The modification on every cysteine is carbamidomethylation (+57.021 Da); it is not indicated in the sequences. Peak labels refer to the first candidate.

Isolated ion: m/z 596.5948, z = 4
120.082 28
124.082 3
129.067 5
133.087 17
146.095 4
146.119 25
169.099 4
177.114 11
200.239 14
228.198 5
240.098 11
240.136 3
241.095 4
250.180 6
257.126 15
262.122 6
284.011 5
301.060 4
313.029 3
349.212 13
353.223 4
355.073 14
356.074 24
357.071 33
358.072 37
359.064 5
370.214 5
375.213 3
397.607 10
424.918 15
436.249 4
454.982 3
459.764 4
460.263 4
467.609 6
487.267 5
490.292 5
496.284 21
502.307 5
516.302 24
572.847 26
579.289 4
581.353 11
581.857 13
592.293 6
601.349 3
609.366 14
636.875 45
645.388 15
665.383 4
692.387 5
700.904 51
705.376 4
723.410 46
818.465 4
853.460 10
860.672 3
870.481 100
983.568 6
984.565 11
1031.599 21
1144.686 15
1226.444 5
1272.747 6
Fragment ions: 120.082 -> F immonium, 169.099 -> b2, 240.136 -> b3, 257.126 -> int(QQ), 262.122 -> int(FN), 349.212 -> y3, 353.223 -> b4, 370.214 -> int(IQQ), 459.764 -> b9++, 460.263 -> b9++ isotope, 496.284 -> y4, 516.302 -> b10++, 572.847 -> b11++, 609.366 -> y5, 636.875 -> b12++, 692.387 -> b13-NH3++, 700.904 -> b13++, 723.410 -> y6, 853.460 -> y7-NH3, 870.481 -> y7, 983.568 -> y8, 1031.599 -> b10, 1144.686 -> b11, 1272.747 -> b12
Sequence: APAISVLHELIQQIFNLFTTK 99%
Calculated mass: 2382.3311 Da
Precursor mass error: +8.0 ppm
Intensity explained: 56%
Observed mass: 2382.350 Da
Order not fixed by the main ion series: A1-P2, S5-E9, T19-K21

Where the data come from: This sample is of Homo sapiens origin. Digestion enzyme: trypsin. Peptides were fragmented with HCD.